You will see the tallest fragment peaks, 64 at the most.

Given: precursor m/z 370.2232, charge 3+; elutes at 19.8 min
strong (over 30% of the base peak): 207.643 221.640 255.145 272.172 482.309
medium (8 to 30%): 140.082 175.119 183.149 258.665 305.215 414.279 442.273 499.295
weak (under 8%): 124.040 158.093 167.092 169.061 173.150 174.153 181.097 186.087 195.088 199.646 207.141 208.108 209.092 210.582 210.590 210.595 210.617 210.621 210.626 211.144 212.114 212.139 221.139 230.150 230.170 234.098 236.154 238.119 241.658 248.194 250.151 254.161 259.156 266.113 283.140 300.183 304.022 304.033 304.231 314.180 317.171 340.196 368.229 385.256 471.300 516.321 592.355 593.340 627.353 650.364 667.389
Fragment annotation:
- y1 +R, 175.119
- y2 +P, 272.172
- y3 +I, 385.256
- y4 +P, 482.309
- y4^2, 241.658
- y6 +GQ, 667.389
- b1 +(+304.21)-H, 442.273
- b1^2, 221.640
- b2 +G, 499.295
- b2^2, 250.151
- b3 +Q, 627.353
- b3^2, 314.180
- y1-NH3, 158.093
- y2-H2O, 254.161
- y2-NH3, 255.145
- y3-NH3, 368.229
- y5-NH3, 593.340
- y6-NH3, 650.364
- a1, 414.279
- a2, 471.300
- int PI-CO, 183.149
- int GQ, 186.087
- int PI, 211.144
- int GQP, 283.140
- intact tag, 305.215
Interpretation: (+304.21)-HGQPIPR
Match confidence: 99%
Calculated mass: 1107.6474 Da; Error: +0.4 ppm; Intensity explained: 63%; Protein: Phenylalanine-4-hydroxylase (Pah, P04176); Location: 170-176; Residues whose order the peaks leave open: none

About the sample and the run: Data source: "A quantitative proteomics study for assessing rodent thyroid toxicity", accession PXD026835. In terms of species, the sample is from Rattus norvegicus. The sample: strain: Wistar (RjHan:WI), male; material: liver; fraction: 1. For digestion, trypsin was used. Fragmentation: HCD; instrument: Q Exactive HF.